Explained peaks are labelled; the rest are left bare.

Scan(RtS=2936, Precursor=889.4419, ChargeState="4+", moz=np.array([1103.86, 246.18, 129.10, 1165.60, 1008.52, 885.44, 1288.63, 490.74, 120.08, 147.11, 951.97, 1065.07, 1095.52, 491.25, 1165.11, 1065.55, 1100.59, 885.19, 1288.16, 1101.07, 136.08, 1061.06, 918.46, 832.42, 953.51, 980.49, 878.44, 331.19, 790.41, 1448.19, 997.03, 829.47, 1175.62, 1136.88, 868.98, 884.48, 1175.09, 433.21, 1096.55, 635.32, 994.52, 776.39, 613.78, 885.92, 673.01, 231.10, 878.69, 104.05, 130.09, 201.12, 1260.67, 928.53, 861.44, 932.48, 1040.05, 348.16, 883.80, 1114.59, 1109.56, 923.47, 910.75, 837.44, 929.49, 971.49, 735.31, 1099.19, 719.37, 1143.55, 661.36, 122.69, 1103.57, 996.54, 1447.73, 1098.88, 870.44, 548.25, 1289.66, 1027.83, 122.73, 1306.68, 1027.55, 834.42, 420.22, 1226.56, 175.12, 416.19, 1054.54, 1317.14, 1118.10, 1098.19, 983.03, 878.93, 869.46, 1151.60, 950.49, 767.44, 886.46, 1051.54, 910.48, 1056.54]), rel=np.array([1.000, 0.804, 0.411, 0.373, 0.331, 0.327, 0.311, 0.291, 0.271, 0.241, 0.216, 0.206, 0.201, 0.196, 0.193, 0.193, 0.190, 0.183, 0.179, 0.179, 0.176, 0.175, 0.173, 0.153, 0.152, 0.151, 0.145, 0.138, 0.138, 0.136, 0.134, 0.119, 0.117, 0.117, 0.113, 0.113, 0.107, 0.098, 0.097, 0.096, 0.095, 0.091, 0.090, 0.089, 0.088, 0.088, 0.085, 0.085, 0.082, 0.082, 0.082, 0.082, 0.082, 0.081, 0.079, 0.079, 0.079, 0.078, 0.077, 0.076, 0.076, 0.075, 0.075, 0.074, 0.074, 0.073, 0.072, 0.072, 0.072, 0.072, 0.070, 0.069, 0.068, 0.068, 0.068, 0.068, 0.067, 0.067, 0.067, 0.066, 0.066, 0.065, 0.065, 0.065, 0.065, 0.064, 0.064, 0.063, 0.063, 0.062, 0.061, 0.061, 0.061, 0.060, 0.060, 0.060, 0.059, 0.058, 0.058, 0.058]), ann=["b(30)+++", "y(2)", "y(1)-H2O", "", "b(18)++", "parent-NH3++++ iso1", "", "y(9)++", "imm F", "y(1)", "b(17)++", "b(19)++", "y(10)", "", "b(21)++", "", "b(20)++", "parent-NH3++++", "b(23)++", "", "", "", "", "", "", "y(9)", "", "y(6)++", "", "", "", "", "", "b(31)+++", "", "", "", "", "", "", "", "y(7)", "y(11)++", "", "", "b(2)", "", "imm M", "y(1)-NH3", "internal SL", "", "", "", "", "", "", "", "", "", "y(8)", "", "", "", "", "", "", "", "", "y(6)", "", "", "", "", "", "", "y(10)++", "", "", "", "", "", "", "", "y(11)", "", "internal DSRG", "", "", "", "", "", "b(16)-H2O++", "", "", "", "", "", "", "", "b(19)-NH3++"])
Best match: TESLTGGDREVQRTLMQLLAEMDGFDSRGDVK
Assignment confidence: 90%
Chemical formula: C147H244N44O54S2
Error: +6.9 ppm
Share of listed intensity explained: 48%
Cleavages seen: 13 of 31
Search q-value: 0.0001
Species: Methanococcus maripaludis

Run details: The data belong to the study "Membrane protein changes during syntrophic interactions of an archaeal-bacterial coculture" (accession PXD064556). The study covers Nitratidesulfovibrio vulgaris str. Hildenborough and Methanococcus maripaludis S2. Conditions of this sample: treatment: monoculture; material: whole cells; medium: CCMA medium, anaerobic, 37 °C; time: stationary phase. Digestion of the proteins employed trypsin. The instrument was Orbitrap Exploris 480, and the fragmentation method was HCD.